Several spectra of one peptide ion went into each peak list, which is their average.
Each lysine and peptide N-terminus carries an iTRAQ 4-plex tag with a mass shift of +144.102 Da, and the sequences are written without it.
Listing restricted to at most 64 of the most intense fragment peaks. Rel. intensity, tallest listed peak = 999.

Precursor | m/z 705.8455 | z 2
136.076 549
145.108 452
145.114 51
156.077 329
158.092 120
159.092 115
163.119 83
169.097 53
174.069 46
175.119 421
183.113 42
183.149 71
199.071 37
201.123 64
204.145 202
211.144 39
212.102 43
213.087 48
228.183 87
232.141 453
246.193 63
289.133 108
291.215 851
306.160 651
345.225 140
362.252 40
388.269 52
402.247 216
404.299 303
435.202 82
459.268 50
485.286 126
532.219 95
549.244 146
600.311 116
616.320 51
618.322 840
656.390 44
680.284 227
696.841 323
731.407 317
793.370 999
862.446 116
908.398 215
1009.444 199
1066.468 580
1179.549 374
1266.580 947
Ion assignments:
m/z 175.119: y1 +R
m/z 306.160: y2 +M
m/z 435.202: y3 +E
m/z 549.244: y4 +N
m/z 680.284: y5 +M
m/z 793.370: y6 +L
m/z 908.398: y7 +D
m/z 1009.444: y8 +T
m/z 1066.468: y9 +G
m/z 1179.549: y10 +L
m/z 232.141: b1 +S
m/z 345.225: b2 +L
m/z 402.247: b3 +G
m/z 618.322: b5 +TD
m/z 731.407: b6 +L
m/z 862.446: b7 +M
m/z 158.092: y1-NH3
m/z 289.133: y2-NH3
m/z 532.219: y4-NH3
m/z 485.286: b4-H2O
m/z 600.311: b5-H2O
m/z 204.145: a1
m/z 696.841: precursor-H2O²⁺
m/z 145.108: whole tag
Suggested sequence: SLGTDLMNEMR (very high)
Intensity explained: 65% | Backbone bonds with an ion: 10 of 10

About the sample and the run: Source organism: Plasmodium falciparum. These are HCD spectra.